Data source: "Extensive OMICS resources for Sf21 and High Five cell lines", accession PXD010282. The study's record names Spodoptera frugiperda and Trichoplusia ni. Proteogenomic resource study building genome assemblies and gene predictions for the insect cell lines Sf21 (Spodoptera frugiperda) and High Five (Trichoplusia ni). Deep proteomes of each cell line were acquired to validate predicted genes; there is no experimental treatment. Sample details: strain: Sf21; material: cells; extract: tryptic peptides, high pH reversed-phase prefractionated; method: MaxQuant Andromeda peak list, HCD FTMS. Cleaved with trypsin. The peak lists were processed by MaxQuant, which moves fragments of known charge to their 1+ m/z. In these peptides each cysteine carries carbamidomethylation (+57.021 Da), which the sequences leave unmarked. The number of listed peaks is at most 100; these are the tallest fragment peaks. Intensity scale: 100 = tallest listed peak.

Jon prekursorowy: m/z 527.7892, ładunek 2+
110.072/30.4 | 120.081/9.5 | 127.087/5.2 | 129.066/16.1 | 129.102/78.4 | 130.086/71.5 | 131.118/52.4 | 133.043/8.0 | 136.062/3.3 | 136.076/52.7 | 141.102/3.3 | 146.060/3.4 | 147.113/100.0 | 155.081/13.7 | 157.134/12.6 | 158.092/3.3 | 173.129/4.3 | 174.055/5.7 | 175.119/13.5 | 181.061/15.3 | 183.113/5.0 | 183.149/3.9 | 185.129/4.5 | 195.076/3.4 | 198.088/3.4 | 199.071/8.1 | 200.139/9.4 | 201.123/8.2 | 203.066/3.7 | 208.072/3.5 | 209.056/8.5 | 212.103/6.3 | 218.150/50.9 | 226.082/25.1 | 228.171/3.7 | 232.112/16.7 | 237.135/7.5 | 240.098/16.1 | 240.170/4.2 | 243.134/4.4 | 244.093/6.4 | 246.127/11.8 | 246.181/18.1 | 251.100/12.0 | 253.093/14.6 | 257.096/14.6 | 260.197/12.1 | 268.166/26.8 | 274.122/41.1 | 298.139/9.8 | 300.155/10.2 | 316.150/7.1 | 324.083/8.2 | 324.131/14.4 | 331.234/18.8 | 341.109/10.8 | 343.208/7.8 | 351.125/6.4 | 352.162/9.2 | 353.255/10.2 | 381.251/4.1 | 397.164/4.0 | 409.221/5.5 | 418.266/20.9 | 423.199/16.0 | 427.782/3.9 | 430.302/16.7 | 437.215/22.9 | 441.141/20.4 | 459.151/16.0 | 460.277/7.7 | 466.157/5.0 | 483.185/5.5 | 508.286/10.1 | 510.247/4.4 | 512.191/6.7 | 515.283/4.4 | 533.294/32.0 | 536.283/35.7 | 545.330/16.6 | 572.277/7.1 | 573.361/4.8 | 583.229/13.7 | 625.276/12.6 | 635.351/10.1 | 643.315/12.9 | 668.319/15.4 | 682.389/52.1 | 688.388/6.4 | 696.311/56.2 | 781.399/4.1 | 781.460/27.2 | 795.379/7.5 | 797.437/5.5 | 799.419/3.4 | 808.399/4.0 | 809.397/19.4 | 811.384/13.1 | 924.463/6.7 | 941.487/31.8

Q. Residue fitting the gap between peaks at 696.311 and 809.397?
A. That is a gap of 113.086, so it matches leucine or isoleucine (L/I) (residue mass 113.084).

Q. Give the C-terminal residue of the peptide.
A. K, that is, lysine.

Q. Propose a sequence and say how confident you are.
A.
#1 LCVHDALVK [confident, 99%]

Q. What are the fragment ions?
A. 147.113 = y1 | 129.102 = y1-H2O | 130.086 = y1-NH3 | 696.311 = b6 | 682.389 = y6 | 274.122 = b2 | 941.487 = y8 | 110.072 = immonium H | 781.460 = y7 | 437.215 = internal HDAL | 809.397 = b7 | 246.181 = y2 | 430.302 = y4 | 545.330 = y5 | 423.199 = internal VHDA | 668.319 = a6 | 324.131 = internal HDA | 625.276 = b5 | 246.127 = a2 | 300.155 = internal DAL | 352.162 = internal VHD | 133.043 = immonium C(cam) | 512.191 = internal CVHD | 924.463 = y8-NH3 | 510.247 = b4 | 781.399 = a7 | 397.164 = internal CVH | 228.171 = y2-H2O

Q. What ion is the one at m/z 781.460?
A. mz=781.460; ion=y7; description=the last 7 residues (VHDALVK), charge 1+

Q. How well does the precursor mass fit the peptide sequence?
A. Expected m/z 527.7893; deviation -0.2 ppm.

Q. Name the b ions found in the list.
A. b2, b4, b5, b6 and b7.